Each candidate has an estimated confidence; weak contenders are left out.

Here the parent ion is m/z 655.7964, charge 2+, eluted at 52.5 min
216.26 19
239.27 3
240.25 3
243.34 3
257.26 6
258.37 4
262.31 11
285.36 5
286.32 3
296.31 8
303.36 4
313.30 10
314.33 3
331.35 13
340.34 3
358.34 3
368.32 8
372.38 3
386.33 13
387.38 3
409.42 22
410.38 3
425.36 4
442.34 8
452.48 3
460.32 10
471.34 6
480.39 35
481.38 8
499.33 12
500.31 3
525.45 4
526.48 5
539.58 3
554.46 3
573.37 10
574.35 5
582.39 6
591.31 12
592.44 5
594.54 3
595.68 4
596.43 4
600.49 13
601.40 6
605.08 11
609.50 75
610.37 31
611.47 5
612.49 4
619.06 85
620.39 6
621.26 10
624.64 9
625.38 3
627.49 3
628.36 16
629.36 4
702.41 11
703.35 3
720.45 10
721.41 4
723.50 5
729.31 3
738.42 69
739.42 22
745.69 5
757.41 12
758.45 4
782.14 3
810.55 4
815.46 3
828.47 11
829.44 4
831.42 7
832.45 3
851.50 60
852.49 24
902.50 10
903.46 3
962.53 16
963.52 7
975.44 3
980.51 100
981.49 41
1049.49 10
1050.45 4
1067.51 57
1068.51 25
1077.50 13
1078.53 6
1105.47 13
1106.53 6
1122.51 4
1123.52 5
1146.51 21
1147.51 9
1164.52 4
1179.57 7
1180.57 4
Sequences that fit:
  [Carbamidomethyl]-WSELEEAFDK (prob. 0.85)
Modifications: carbamidomethylation on the N-terminus
Theoretical neutral mass: 1309.5826 Da
Precursor mass error: -3.4 ppm
Intensity explained: 64%
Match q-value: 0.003
Species: Pseudomonas putida
Precursor neutral mass: 1309.578 Da
Ion assignments:
262.31,y2
409.42,y3
480.39,y4
609.50,y5
738.42,y6
851.50,y7
980.51,y8
1067.51,y9
331.35,b2
460.32,b3
573.37,b4
702.41,b5
831.42,b6
902.50,b7
1049.49,b8
1164.52,b9
591.31,y5-H2O
720.45,y6-H2O
962.53,y8-H2O
313.30,b2-H2O
442.34,b3-H2O
1146.51,b9-H2O
216.26,a1
303.36,a2
410.38,y3 isotope
481.38,y4 isotope
610.37,y5 isotope
703.35,b5 isotope
739.42,y6 isotope
832.45,b6 isotope
852.49,y7 isotope
903.46,b7 isotope
981.49,y8 isotope
1050.45,b8 isotope
1068.51,y9 isotope
1147.51,b9-H2O isotope

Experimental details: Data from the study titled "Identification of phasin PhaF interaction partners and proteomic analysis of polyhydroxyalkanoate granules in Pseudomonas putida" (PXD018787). Sample source (organism): Pseudomonas putida KT2440. Conditions of this sample: strain: KT2440; material: PHA granules; medium: M63 nitrogen-limited minimal medium with 15 mM sodium octanoate; time: 24 hours; extract: sucrose gradient granule isolation. Digestion of the proteins employed trypsin. MS/MS on LTQ Orbitrap Velos, fragmentation by CID. Fragment masses are of low resolution, good to about 0.5 m/z.